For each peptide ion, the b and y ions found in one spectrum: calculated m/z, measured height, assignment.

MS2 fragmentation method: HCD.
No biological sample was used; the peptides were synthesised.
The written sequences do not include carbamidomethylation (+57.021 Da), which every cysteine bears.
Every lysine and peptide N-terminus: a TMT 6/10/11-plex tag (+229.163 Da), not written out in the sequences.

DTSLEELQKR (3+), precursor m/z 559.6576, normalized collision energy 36
175.119	56	y1
266.692	2	y2^2
330.721	6	y3^2
345.197	30	b1
387.263	100	y4^2
446.245	12	b2
451.785	69	y5^2
516.306	5	y6^2
532.377	2	y2
533.277	39	b3
572.848	9	y7^2
616.364	18	y8^2
646.361	51	b4
660.435	5	y3
666.888	81	y9^2
751.927	62	b9^2
773.519	4	y4
775.404	73	b5
902.562	4	y5
904.446	69	b6
1017.530	11	b7
1031.605	5	y6
1145.589	4	b8

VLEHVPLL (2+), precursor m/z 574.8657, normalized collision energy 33
132.102	1	y1
245.186	17	y2
329.239	5	b1
342.239	98	y3
354.716	69	b4^2
404.250	33	b5^2
441.307	5	y4
442.323	6	b2
452.776	11	b6^2
509.318	12	b7^2
571.365	40	b3
708.424	100	b4
807.493	92	b5

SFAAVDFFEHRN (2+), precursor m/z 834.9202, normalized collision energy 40
133.061	3	y1
289.162	10	y2
317.202	58	b1
426.221	57	y3
464.271	45	b2
535.308	62	b3
555.263	7	y4
606.345	65	b4
702.332	4	y5
705.413	25	b5
768.893	5	b11^2
820.440	100	b6
849.400	43	y6
964.427	6	y7
967.509	22	b7
1063.496	6	y8
1114.577	7	b8
1134.533	5	y9
1205.570	5	y10
1243.620	8	b9
1352.638	4	y11

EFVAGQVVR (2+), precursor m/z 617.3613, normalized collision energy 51
175.119	100	y1
274.187	11	y2
359.213	66	b1
373.256	7	y3
501.314	4	y4
506.281	64	b2
558.336	7	y5
605.350	55	b3
629.373	14	y6
676.387	30	b4
728.441	5	y7
733.408	29	b5
861.467	17	b6
875.510	9	y8